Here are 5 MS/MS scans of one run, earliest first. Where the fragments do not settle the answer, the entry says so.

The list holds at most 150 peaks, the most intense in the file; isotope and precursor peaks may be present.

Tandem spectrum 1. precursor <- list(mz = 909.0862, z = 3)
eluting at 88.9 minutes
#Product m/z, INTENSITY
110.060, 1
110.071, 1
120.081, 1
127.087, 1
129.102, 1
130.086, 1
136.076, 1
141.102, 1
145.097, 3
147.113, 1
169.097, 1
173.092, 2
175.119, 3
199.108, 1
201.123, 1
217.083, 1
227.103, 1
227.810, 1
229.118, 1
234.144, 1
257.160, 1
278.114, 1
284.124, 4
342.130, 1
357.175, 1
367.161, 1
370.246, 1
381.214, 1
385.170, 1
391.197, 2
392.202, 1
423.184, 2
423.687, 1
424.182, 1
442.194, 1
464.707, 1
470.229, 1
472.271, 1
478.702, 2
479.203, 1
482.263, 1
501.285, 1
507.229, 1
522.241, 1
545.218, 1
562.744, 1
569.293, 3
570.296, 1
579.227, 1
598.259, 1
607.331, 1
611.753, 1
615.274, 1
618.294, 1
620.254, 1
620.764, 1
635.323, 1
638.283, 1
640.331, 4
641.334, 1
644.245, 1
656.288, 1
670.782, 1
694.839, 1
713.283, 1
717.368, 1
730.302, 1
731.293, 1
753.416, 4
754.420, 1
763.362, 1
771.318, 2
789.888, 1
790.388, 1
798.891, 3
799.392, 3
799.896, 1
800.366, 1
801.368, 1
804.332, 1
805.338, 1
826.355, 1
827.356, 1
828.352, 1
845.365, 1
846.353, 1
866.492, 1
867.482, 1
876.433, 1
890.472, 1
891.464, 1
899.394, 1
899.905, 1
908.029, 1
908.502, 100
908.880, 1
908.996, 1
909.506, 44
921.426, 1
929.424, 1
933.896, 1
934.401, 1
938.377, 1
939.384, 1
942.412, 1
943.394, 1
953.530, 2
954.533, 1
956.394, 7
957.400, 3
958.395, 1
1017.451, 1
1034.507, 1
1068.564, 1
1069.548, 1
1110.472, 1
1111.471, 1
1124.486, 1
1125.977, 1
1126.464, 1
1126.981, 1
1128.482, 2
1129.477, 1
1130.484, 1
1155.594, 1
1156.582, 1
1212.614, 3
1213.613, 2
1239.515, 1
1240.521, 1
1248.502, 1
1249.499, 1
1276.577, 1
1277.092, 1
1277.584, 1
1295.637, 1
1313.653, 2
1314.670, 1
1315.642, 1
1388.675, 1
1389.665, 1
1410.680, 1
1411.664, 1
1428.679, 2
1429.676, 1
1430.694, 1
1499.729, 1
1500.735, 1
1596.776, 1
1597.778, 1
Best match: ATPEDKGEDGQPADTGSDSILASTFSK selected as M+1 98%
Bond coverage: 18 of 26 | From protein: tRNA (guanine-N(7)-)-methyltransferase non-catalytic subunit WDR4 (Wdr4, Q9EP82)
Peak identities:
| m/z | ion |
|---|---|
| 120.081 | imm. F |
| 129.102 | y1-H2O+ |
| 130.086 | y1-NH3+ |
| 145.097 | a2+ |
| 147.113 | y1+ |
| 173.092 | b2+ |
| 234.144 | y2+ |
| 284.124 | internal PAD |
| 342.130 | internal PED |
| 381.214 | y3+ |
| 385.170 | internal PADT |
| 423.184 | internal STFS |
| 442.194 | internal PADTG |
| 482.263 | y4+ |
| 569.293 | y5+ |
| 570.296 | y5+ isotope |
| 640.331 | y6+ |
| 641.334 | y6+ isotope |
| 656.288 | internal PEDKGE |
| 753.416 | y7+ |
| 754.420 | y7+ isotope |
| 789.888 | y16-H2O++ |
| 790.388 | y16-H2O++ isotope |
| 798.891 | y16++ |
| 799.392 | y16++ isotope |
| 799.896 | y16++ 2nd isotope |
| 866.492 | y8+ |
| 943.394 | b9+ |
| 953.530 | y9+ |
| 954.533 | y9+ isotope |
| 1068.564 | y10+ |
| 1110.472 | b11-H2O+ |
| 1111.471 | b11-H2O+ isotope |
| 1128.482 | b11+ |
| 1129.477 | b11+ isotope |
| 1130.484 | b11+ 2nd isotope |
| 1155.594 | y11+ |
| 1212.614 | y12+ |
| 1213.613 | y12+ isotope |
| 1276.577 | y25++ |
| 1295.637 | y13-H2O+ |
| 1313.653 | y13+ |
| 1410.680 | y14-H2O+ |
| 1411.664 | y14-NH3+ |
| 1428.679 | y14+ |
| 1429.676 | y14+ isotope |
| 1499.729 | y15+ |
| 1500.735 | y15+ isotope |
| 1596.776 | y16+ |
| 1597.778 | y16+ isotope |

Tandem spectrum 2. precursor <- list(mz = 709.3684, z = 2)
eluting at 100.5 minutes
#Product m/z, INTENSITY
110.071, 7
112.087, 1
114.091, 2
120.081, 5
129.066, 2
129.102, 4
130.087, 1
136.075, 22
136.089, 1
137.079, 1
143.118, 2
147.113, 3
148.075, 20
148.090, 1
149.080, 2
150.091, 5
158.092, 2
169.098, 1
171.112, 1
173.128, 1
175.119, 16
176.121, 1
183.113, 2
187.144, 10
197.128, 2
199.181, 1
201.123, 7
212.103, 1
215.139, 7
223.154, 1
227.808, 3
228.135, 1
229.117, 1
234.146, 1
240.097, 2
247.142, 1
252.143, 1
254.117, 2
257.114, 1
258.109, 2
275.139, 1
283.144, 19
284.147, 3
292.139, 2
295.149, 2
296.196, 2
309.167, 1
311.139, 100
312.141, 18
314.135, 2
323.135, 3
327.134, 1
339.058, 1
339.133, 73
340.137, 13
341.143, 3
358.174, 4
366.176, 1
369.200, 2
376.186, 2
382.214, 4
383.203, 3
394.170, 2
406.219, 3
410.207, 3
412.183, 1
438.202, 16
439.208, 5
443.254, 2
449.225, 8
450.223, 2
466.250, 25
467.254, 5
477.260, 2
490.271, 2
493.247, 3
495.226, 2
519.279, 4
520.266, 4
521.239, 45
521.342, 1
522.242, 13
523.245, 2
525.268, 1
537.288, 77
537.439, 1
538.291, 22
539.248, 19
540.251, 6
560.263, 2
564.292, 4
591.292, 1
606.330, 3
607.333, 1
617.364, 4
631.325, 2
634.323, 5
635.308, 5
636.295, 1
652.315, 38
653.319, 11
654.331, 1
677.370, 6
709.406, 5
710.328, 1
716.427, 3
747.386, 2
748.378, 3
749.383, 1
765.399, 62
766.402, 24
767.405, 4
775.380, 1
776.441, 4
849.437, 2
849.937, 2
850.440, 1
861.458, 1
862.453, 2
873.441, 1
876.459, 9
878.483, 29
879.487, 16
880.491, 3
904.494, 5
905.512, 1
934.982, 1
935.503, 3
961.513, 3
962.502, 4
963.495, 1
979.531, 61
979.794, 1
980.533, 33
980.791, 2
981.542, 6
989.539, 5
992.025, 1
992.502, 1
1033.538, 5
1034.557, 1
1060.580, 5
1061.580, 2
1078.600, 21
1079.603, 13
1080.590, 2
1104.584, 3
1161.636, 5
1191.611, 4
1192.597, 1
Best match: no confident match

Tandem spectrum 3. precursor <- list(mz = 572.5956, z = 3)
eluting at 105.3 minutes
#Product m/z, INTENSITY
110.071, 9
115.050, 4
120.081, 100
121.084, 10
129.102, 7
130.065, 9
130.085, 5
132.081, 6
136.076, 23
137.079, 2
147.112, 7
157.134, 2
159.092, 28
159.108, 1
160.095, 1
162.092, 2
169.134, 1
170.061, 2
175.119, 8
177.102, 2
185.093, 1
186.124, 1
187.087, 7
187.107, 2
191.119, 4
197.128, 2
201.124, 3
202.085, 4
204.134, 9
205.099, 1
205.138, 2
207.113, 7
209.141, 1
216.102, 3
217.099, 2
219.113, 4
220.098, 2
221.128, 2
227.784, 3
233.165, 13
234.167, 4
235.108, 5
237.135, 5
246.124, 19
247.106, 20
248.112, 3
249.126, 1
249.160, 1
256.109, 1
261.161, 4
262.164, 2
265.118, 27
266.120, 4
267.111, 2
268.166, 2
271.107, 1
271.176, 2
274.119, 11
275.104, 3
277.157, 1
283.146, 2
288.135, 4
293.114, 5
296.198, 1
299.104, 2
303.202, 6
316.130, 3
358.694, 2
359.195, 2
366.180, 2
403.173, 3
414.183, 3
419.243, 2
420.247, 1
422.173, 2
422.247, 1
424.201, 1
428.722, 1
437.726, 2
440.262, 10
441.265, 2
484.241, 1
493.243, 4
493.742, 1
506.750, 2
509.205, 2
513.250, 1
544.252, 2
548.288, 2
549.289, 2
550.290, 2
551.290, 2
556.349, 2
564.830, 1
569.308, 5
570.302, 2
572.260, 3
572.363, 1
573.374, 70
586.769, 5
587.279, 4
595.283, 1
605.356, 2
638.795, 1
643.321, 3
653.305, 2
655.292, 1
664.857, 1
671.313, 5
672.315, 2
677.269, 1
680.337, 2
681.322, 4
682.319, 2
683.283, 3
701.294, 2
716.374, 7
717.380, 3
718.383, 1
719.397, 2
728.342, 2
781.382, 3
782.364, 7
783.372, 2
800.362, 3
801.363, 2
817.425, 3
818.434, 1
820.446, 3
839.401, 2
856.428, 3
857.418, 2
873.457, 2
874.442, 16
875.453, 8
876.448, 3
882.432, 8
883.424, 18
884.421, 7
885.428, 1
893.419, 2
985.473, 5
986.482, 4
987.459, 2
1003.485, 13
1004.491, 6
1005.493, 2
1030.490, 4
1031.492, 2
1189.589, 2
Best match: EYFSWEGTFQ(+0.98)HVGK 99%
Bond coverage: 12 of 13 | From protein: Elongation factor 1-gamma (Eef1g, Q9D8N0)
Peak identities:
| m/z | ion |
|---|---|
| 110.071 | imm. H |
| 120.081 | imm. F |
| 121.084 | imm. F isotope |
| 129.102 | y1-H2O+ |
| 130.085 | y1-NH3+ |
| 136.076 | imm. Y |
| 137.079 | imm. Y isotope |
| 147.112 | y1+ |
| 159.092 | imm. W |
| 160.095 | imm. W isotope |
| 186.124 | y2-H2O+ |
| 187.107 | y2-NH3+ |
| 204.134 | y2+ |
| 205.138 | y2+ isotope |
| 207.113 | internal FS-CO |
| 209.141 | internal HV-CO |
| 217.099 | internal FS-H2O |
| 235.108 | internal FS |
| 237.135 | internal HV |
| 246.124 | internal SW-CO |
| 256.109 | internal SW-H2O |
| 265.118 | a2+ |
| 266.120 | a2+ isotope |
| 267.111 | internal Q(+0.98)H |
| 274.119 | internal SW |
| 275.104 | b2-H2O+ |
| 288.135 | internal WE-CO |
| 293.114 | b2+ |
| 303.202 | y3+ |
| 316.130 | internal WE |
| 358.694 | y6++ |
| 359.195 | y6++ isotope |
| 366.180 | internal Q(+0.98)HV |
| 422.173 | b3-H2O+ |
| 428.722 | y8-H2O++ |
| 437.726 | y8++ |
| 440.262 | y4+ |
| 441.265 | y4+ isotope |
| 493.243 | y9-H2O++ |
| 493.742 | y9-H2O++ isotope |
| 509.205 | b4-H2O+ |
| 513.250 | internal FQ(+0.98)HV |
| 569.308 | y5+ |
| 586.769 | y10-NH3++ |
| 595.283 | y10++ |
| 638.795 | y11++ |
| 716.374 | y6+ |
| 717.380 | y6+ isotope |
| 718.383 | y6+ 2nd isotope |
| 817.425 | y7+ |
| 818.434 | y7+ isotope |
| 856.428 | y8-H2O+ |
| 857.418 | y8-NH3+ |
| 874.442 | y8+ |
| 875.453 | y8+ isotope |
| 985.473 | y9-H2O+ |
| 986.482 | y9-H2O+ isotope |
| 1003.485 | y9+ |
| 1004.491 | y9+ isotope |
| 1005.493 | y9+ 2nd isotope |

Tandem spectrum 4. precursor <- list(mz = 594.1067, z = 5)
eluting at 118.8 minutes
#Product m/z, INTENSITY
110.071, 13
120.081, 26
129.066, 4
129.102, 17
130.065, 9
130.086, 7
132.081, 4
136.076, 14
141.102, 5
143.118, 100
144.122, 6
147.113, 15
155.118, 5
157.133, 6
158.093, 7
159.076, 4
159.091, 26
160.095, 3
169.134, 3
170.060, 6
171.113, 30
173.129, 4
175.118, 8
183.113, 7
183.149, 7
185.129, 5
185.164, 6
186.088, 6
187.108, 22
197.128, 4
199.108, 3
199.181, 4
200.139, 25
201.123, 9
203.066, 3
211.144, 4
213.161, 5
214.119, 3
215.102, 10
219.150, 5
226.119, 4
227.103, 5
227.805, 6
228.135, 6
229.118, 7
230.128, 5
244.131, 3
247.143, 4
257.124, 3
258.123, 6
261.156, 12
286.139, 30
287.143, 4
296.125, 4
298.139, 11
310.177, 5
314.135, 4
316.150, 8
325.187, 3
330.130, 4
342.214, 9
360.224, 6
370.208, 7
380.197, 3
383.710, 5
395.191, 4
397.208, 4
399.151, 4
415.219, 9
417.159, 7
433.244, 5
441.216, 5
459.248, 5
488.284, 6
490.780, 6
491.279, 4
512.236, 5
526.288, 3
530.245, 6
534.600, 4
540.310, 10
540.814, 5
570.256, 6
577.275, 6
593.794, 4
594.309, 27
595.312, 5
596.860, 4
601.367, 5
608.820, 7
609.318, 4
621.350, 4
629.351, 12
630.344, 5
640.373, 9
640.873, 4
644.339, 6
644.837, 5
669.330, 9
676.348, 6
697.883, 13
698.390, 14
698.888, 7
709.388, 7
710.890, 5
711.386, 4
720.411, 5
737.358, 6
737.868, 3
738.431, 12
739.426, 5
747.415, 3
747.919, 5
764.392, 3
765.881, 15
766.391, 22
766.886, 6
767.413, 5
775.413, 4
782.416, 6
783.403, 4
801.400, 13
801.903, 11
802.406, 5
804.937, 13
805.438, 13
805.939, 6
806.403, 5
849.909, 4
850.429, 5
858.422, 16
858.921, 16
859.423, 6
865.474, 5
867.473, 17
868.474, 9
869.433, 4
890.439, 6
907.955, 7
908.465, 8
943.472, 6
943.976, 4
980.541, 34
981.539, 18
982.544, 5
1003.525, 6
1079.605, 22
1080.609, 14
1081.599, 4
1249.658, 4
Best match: AGAGLPESVIWAVNAGGEAHVDVHGIHFR 99%
Bond coverage: 15 of 28 | From protein: Malectin (Mlec, Q6ZQI3) | Termini: one end was not made by the enzyme
Peak identities:
| m/z | ion |
|---|---|
| 110.071 | imm. H |
| 120.081 | imm. F |
| 129.066 | b2+ |
| 158.093 | y1-NH3+ |
| 159.091 | imm. W |
| 160.095 | imm. W isotope |
| 175.118 | y1+ |
| 186.088 | internal GAG |
| 230.128 | y3++ |
| 257.124 | b4+ |
| 296.125 | internal PES-H2O |
| 298.139 | internal ESV-H2O |
| 314.135 | internal PES |
| 316.150 | internal ESV |
| 342.214 | a5+ |
| 370.208 | b5+ |
| 383.710 | y6++ |
| 397.208 | internal GLPE |
| 433.244 | y7++ |
| 459.248 | y3+ |
| 526.288 | internal PESVI |
| 534.600 | y15+++ |
| 608.820 | y10++ |
| 609.318 | y10++ isotope |
| 629.351 | y5+ |
| 644.339 | y11++ |
| 644.837 | y11++ isotope |
| 764.392 | b9-H2O+ |
| 765.881 | y14++ |
| 801.400 | y15++ |
| 801.903 | y15++ isotope |
| 802.406 | y15++ 2nd isotope |
| 849.909 | y16-NH3++ |
| 858.422 | y16++ |
| 858.921 | y16++ isotope |
| 859.423 | y16++ 2nd isotope |
| 865.474 | y7+ |
| 907.955 | y17++ |
| 908.465 | y17++ isotope |
| 943.472 | y18++ |
| 943.976 | y18++ isotope |

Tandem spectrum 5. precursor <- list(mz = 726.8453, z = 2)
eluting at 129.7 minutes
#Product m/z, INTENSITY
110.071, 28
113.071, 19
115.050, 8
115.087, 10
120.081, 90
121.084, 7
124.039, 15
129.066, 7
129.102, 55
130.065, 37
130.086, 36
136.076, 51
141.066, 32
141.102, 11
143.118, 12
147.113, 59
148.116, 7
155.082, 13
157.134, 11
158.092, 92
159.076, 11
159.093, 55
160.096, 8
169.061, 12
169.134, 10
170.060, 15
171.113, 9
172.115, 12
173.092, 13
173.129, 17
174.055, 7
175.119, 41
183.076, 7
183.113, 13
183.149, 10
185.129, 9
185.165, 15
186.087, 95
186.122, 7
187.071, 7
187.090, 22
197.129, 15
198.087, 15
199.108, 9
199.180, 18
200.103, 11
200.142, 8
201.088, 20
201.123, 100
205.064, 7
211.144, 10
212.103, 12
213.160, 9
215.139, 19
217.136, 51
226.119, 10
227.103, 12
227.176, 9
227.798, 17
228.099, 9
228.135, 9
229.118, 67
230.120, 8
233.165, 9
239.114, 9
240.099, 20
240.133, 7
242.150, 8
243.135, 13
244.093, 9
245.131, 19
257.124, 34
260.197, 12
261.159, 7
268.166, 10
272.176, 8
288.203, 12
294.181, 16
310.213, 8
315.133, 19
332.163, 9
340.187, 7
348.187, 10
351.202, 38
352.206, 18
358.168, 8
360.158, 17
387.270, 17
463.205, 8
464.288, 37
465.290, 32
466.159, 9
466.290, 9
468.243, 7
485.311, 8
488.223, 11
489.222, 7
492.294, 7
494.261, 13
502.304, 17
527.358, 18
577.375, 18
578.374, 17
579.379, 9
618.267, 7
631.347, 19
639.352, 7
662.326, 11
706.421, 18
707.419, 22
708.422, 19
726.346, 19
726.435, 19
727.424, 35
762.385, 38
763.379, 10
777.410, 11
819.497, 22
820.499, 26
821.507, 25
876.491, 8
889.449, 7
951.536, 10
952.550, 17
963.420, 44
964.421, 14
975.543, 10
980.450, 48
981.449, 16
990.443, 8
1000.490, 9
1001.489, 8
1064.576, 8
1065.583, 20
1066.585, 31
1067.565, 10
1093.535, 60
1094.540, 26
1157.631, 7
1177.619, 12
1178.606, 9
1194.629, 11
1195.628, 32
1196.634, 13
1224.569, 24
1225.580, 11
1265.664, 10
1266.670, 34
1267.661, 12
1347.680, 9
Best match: DLMLW(+31.99)MEDVIR 90%
Bond coverage: 9 of 10 | From protein: Spectrin beta chain, non-erythrocytic 1 (Sptbn1, Q62261)
Peak identities:
| m/z | ion |
|---|---|
| 158.092 | y1-NH3+ |
| 159.093 | imm. W |
| 160.096 | imm. W isotope |
| 175.119 | y1+ |
| 201.123 | a2+ |
| 229.118 | b2+ |
| 230.120 | b2+ isotope |
| 288.203 | y2+ |
| 332.163 | a3+ |
| 360.158 | b3+ |
| 387.270 | y3+ |
| 502.304 | y4+ |
| 631.347 | y5+ |
| 762.385 | y6+ |
| 963.420 | y7-NH3+ |
| 964.421 | y7-NH3+ isotope |
| 980.450 | y7+ |
| 981.449 | y7+ isotope |
| 1093.535 | y8+ |
| 1094.540 | y8+ isotope |
| 1224.569 | y9+ |
| 1225.580 | y9+ isotope |

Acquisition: The material is from Mus musculus. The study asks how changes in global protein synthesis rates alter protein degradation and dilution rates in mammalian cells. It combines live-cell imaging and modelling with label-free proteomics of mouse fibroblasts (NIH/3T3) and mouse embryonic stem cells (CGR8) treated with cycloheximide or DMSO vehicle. Protein cleavage by trypsin. Instrument = Orbitrap Exploris 480; fragmentation = HCD.